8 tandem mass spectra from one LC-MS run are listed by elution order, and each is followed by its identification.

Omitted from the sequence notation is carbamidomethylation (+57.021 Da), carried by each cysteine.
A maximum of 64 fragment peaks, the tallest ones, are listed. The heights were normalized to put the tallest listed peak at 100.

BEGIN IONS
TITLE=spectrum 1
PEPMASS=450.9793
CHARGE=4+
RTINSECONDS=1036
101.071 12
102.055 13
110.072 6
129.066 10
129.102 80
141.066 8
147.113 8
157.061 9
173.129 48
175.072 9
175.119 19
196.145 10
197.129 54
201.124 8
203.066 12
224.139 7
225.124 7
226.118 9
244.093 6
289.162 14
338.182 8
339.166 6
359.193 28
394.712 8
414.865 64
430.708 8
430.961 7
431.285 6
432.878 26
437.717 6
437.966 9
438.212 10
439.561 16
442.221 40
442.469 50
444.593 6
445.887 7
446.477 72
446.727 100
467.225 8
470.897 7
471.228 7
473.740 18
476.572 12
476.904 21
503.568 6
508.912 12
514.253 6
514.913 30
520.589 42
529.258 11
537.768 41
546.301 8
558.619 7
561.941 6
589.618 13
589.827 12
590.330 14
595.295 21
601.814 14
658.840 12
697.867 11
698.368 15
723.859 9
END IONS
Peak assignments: 101.071 a1; 102.055 E immonium; 175.119 y1; 224.139 b2-H2O; 225.124 b2-NH3; 289.162 y2; 338.182 b3-H2O; 339.166 b3-NH3; 439.561 y10+++; 446.477 p-H2O++++; 446.727 p-NH3++++; 467.225 b4-H2O; 473.740 y7++; 520.589 y12+++; 529.258 y8-NH3++; 537.768 y8++; 546.301 y4; 601.814 y9++; 658.840 y10++
Peptide call: QLNENKQERDKENR
Certainty: 99%

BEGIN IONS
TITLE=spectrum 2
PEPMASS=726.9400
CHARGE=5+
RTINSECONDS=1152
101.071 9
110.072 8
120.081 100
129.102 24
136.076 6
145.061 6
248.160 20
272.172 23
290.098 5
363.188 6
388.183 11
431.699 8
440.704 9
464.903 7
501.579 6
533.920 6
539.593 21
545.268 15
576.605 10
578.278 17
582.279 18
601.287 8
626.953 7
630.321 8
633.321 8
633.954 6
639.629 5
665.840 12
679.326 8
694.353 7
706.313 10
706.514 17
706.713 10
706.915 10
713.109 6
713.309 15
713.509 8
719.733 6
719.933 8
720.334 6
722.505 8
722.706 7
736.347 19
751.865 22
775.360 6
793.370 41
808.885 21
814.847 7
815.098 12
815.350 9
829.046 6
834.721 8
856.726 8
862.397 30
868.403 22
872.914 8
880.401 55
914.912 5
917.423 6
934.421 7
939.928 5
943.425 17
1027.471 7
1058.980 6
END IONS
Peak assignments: 101.071 Q immonium; 120.081 F immonium; 129.102 y1-H2O; 145.061 internal SG; 248.160 y2; 363.188 y3; 388.183 y8-H2O++; 431.699 y9-H2O++; 440.704 y9++; 501.579 b15+++; 539.593 b16+++; 578.278 y5; 582.279 b17+++; 601.287 b18+++; 630.321 b12++; 633.321 b6; 639.629 b19+++; 665.840 b13++; 679.326 y6; 694.353 b14++; 736.347 y7; 751.865 b15++; 775.360 y8-H2O; 793.370 y8; 808.885 b16++; 834.721 b24+++; 862.397 y9-H2O; 868.403 b25+++; 872.914 b17++; 880.401 y9; 914.912 y17++; 917.423 b26+++; 934.421 y18-H2O++; 943.425 y18++; 1027.471 y10; 1058.980 b21++
Peptide call: KSSSKDSRPSQAAGDNQGDEAKEQTFSGGTSQDTK selected as M+1
Certainty: 90%

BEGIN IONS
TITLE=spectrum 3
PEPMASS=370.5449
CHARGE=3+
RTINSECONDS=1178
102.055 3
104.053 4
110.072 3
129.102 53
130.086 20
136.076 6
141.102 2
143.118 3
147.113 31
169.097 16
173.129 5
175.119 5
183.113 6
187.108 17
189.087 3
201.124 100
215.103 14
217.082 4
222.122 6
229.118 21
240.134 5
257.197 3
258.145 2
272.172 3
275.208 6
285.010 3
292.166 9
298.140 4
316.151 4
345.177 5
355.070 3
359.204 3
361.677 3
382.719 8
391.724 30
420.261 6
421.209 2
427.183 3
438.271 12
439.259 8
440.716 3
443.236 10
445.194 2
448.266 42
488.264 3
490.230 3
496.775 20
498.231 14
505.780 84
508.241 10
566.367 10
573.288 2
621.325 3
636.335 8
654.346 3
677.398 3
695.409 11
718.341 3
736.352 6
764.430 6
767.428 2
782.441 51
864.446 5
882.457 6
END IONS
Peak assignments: 102.055 E immonium; 129.102 y1-H2O; 130.086 y1-NH3; 136.076 Y immonium; 147.113 y1; 173.129 internal LS-CO; 183.113 internal LS-H2O; 187.108 a2; 189.087 internal SE-CO; 201.124 internal LS; 215.103 b2; 217.082 internal SE; 229.118 internal DL; 240.134 internal EK-H2O; 257.197 y2-H2O; 258.145 internal EK; 275.208 y2; 292.166 internal KY; 298.140 internal DLS-H2O; 316.151 internal DLS; 345.177 internal SEK; 382.719 y6-H2O++; 391.724 y6++; 420.261 y3-H2O; 421.209 internal EKY; 438.271 y3; 439.259 y7-H2O++; 445.194 internal DLSE; 448.266 y7++; 496.775 y8-H2O++; 505.780 y8++; 508.241 internal SEKY; 566.367 y4; 654.346 b6-H2O; 677.398 y5-H2O; 695.409 y5; 764.430 y6-H2O; 782.441 y6
Peptide call: VDLSEKYKK
Certainty: 99%

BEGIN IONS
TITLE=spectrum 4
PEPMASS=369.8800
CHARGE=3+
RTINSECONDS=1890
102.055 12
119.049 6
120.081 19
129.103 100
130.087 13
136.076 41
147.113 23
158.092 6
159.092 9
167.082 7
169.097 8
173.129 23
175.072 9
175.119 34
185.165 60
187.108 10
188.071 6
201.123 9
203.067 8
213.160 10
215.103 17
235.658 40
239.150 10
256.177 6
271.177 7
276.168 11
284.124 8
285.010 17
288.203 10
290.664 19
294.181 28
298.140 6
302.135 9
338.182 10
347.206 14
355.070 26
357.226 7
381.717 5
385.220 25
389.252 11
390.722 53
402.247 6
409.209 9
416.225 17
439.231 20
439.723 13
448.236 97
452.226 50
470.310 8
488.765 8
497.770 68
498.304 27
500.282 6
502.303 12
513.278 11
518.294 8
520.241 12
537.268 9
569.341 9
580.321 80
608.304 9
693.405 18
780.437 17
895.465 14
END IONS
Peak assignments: 136.076 Y immonium; 158.092 y1-NH3; 173.129 internal SI-CO; 175.072 internal DS-CO; 175.119 y1; 185.165 a2; 187.108 internal VD-CO; 201.123 internal SI; 203.067 internal DS; 213.160 b2; 215.103 internal VD; 284.124 internal VDS-H2O; 290.664 y4++; 302.135 internal VDS; 338.182 y2; 347.206 y5++; 381.717 y6-H2O++; 390.722 y6++; 439.231 y7-H2O++; 439.723 y7-NH3++; 448.236 y7++; 452.226 y3; 488.765 y8-H2O++; 497.770 y8++; 580.321 y4; 693.405 y5; 780.437 y6; 895.465 y7
Peptide call: LVDSIKNYR
Certainty: 90%

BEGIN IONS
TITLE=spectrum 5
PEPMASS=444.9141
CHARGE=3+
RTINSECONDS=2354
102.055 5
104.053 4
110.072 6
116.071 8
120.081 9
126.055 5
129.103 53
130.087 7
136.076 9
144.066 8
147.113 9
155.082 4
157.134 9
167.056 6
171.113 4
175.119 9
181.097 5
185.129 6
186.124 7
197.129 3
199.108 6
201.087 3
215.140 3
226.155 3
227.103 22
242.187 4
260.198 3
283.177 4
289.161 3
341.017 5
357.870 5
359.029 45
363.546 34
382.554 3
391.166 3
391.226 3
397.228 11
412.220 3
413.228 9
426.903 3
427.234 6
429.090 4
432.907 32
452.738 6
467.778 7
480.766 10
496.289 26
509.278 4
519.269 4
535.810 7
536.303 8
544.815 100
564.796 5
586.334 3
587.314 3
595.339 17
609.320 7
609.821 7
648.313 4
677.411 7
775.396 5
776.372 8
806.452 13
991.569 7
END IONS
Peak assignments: 102.055 E immonium; 116.071 a1; 120.081 F immonium; 129.103 y1-H2O; 130.087 y1-NH3; 144.066 b1; 147.113 y1; 155.082 internal PG; 171.113 internal TP-CO; 181.097 internal TP-H2O; 186.124 internal GK; 199.108 internal TP; 227.103 b2-H2O; 242.187 y2-H2O; 260.198 y2; 283.177 internal PGK; 363.546 y9+++; 397.228 y10+++; 412.220 internal PGKE; 467.778 y7++; 496.289 y8++; 509.278 b5-H2O; 535.810 y9-H2O++; 536.303 y9-NH3++; 544.815 y9++; 586.334 y10-H2O++; 595.339 y10++; 677.411 y5; 806.452 y6; 991.569 y8
Peptide call: [Acetyl]-TTPGKENFRLK
Certainty: 99%

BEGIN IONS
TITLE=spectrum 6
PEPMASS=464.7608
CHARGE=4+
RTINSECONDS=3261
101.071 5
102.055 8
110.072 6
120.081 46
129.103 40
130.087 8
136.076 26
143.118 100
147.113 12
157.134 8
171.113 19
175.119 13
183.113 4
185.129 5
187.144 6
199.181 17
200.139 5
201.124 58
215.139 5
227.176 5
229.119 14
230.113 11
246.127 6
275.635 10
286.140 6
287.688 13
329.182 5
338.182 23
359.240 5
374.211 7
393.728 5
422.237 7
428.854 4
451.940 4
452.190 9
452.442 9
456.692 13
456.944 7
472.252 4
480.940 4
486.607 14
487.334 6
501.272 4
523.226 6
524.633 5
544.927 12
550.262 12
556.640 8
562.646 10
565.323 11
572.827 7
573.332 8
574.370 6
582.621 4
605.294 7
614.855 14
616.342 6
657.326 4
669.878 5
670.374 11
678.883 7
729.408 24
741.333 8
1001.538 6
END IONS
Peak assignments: 101.071 Q immonium; 129.103 y1-H2O; 130.087 y1-NH3; 143.118 a2; 147.113 y1; 171.113 b2; 286.140 b3; 287.688 y5++; 329.182 internal TQV; 393.728 y7++; 422.237 y8++; 486.607 y14+++; 501.272 y10++; 562.646 y16+++; 565.323 y11++; 574.370 y5; 614.855 y12++; 669.878 y13-H2O++; 670.374 y13-NH3++; 678.883 y13++; 729.408 y14++; 1001.538 y10
Peptide call: GIDLTQVKGTGPDGRITK
Certainty: 99%

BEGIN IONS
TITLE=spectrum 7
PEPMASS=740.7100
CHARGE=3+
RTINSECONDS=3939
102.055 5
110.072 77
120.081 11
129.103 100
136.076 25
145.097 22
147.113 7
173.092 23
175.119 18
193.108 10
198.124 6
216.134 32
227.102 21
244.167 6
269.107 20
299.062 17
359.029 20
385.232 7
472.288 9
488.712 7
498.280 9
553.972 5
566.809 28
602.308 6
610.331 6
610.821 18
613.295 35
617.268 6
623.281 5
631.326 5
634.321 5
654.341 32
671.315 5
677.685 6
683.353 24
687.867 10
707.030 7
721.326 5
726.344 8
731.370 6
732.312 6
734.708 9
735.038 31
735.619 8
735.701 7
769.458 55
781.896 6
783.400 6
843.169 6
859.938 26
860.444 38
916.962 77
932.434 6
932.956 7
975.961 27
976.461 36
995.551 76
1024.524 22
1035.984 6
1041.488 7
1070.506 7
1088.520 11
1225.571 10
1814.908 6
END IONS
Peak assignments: 102.055 E immonium; 110.072 H immonium; 145.097 a2; 173.092 b2; 175.119 y1; 198.124 internal SK-H2O; 216.134 internal SK; 227.102 internal PE; 385.232 y7++; 472.288 y4; 498.280 y9++; 566.809 y10++; 613.295 b12++; 631.326 y11++; 654.341 y18+++; 683.353 y19+++; 687.867 y12++; 707.030 y20+++; 726.344 b14++; 731.370 b8; 734.708 p-H2O+++; 735.038 p-NH3+++; 769.458 y7; 859.938 y16++; 860.444 y16++ 13C; 916.962 y17++; 995.551 y9; 1024.524 y19++; 1070.506 b11-H2O; 1088.520 b11; 1225.571 b12; 1814.908 y17-H2O
Peptide call: TASKNSAADLEHPEPSLPLSR
Certainty: 90%

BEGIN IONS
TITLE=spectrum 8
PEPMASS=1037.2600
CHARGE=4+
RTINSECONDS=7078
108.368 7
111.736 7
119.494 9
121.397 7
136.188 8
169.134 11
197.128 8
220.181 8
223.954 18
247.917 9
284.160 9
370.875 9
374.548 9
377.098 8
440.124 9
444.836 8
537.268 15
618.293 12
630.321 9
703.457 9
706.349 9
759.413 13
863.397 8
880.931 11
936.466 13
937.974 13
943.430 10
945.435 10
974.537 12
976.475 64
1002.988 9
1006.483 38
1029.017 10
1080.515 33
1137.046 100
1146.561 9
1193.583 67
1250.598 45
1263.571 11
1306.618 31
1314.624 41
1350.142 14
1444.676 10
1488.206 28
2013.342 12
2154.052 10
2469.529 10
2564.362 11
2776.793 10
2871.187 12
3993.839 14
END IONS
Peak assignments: 169.134 internal PV-CO; 197.128 internal PV; 284.160 internal PVS; 537.268 b10++; 630.321 b12++; 759.413 y7; 863.397 b8; 880.931 b17++; 974.537 y9; 976.475 b9; 1006.483 y18++; 1137.046 y20++; 1193.583 y21++; 1250.598 y22++; 1314.624 y23++; 1350.142 y24++
Peptide call: LSSAKTDCLPVSSTAQNINFSESIQNYTDKSAQNLASR
Certainty: 90%

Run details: The sample comes from Homo sapiens. Sample details: strain: K562; material: nuclear fraction; extract: total protein; method: nanoLC-MS/MS Q Exactive Plus, data-dependent. Protease used: trypsin. Fragmentation mode: HCD.